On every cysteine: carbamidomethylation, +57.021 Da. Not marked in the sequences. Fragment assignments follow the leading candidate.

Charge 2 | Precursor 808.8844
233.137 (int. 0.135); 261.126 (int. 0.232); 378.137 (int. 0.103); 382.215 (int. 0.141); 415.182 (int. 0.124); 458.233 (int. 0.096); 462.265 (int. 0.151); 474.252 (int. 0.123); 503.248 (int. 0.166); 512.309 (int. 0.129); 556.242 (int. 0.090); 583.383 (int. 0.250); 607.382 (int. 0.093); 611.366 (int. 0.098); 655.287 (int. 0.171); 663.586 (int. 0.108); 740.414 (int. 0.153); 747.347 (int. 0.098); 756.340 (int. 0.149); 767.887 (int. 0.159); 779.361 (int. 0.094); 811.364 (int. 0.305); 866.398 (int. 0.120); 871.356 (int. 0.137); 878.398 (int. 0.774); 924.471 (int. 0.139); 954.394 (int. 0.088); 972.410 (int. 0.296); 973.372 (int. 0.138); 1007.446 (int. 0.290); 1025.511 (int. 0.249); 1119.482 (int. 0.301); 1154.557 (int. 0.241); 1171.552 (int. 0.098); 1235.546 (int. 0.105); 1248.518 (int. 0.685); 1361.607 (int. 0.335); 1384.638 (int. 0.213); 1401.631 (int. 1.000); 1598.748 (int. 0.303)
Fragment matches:
m/z 607.382: y5
m/z 924.471: y8 +SDD
m/z 1025.511: y9 +T
m/z 1154.557: y10 +E
m/z 1384.638: y12-H2O
Ranked matches:
1. TITM(ox)ETSDDLLFSK: 0.90
PTMs: oxidation on M4
Formula: C69H113N15O27S
Precursor mass error: -6.7 ppm
Explained intensity: 11%
Cleavages seen: 4 of 13
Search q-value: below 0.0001
Protein match: DnaJ heat shock protein family (Hsp40) member C13 (DNAJC13, A0AAA9SZH0)
Protein's organism: Bos taurus

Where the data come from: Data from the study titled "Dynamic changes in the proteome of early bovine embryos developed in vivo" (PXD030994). The sample comes from Bos taurus. Cleaved with trypsin. MS used: timsTOF Pro.